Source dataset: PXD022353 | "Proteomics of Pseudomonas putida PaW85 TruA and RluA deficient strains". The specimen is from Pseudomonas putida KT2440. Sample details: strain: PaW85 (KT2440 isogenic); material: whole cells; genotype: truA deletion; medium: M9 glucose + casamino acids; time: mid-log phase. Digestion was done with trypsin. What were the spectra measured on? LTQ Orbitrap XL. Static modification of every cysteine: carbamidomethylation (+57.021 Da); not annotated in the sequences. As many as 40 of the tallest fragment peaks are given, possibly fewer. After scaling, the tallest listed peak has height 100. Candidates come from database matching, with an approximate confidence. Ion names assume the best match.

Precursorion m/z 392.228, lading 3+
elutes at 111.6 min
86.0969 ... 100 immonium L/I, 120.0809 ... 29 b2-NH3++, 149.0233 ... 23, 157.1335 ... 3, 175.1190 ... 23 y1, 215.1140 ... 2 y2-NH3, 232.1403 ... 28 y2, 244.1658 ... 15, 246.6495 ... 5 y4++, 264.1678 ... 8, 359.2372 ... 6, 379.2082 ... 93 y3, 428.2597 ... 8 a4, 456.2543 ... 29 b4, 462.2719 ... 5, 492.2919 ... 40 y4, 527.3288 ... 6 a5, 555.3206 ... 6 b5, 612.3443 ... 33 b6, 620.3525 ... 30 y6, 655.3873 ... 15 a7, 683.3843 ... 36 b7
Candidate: VREAVGALFGR, probability 0.99
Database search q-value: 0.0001
Species: Pseudomonas putida
Order taken from the database: V1-A4